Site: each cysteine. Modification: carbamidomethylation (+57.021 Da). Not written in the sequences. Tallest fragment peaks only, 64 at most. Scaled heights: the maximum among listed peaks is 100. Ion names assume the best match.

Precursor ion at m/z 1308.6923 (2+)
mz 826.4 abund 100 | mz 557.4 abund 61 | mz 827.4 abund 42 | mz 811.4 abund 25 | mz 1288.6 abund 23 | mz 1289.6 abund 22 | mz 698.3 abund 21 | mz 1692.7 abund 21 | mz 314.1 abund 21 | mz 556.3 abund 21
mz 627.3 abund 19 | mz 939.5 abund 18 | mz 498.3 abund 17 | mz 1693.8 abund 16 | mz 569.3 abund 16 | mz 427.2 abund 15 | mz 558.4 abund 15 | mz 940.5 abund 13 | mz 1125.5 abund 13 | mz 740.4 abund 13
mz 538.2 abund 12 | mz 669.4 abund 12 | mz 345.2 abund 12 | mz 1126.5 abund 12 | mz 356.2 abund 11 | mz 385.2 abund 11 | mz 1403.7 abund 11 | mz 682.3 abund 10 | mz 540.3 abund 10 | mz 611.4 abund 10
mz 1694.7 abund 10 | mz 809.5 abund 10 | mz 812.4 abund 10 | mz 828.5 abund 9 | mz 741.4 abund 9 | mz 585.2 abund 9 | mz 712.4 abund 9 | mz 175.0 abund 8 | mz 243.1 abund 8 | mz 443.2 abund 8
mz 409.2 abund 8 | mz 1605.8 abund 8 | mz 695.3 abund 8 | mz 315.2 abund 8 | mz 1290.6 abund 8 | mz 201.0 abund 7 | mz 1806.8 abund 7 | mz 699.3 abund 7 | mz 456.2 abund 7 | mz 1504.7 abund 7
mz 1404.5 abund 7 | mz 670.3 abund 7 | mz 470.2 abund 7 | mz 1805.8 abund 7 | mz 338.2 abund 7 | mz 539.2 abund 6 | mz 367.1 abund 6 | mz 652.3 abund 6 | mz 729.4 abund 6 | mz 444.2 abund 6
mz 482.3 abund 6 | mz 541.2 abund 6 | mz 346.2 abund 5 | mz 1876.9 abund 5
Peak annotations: 826.4 y8, 557.4 y5, 827.4 y8 isotope, 811.4 b8, 1288.6 y12, 1289.6 y12 isotope, 1692.7 y16, 556.3 b5, 939.5 y9, 1693.8 y16 isotope, 427.2 b4, 558.4 y5 isotope, 940.5 y9 isotope, 1125.5 y11, 740.4 b7, 538.2 b5-18, 669.4 b6, 345.2 y3, 1126.5 y11 isotope, 356.2 b3, 1403.7 y13, 540.3 y5-17, 809.5 y8-17, 812.4 b8 isotope, 712.4 a7 or y7-17, 175.0 y1, 243.1 b2, 409.2 b4-18, 1605.8 y15, 1806.8 y17 isotope, 1504.7 y14, 1404.5 y13 isotope, 670.3 b6 isotope, 1805.8 y17, 338.2 b3-18, 652.3 b6-17, 729.4 y7, 444.2 y4, 1876.9 y18
Likeliest peptide: EILAELAAISTTDYGEIPGDLVGLR
Chance of being right: 99%
Next best: none
Modified residues: none
Monoisotopic mass: 2615.3694 Da
Intensity explained: 71%
Bonds covered: 20 of 24
Protein: OpcA protein (Tery_0685, Q118F2)
Residues: 339-363
Measured neutral mass: 2615.370 Da

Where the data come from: Sampled organism(s): Trichodesmium erythraeum IMS101. Experimental condition: strain: IMS101. The proteins had been digested by trypsin. Spectra from Orbitrap Fusion. Fragment masses are of low resolution, good to about 0.5 m/z.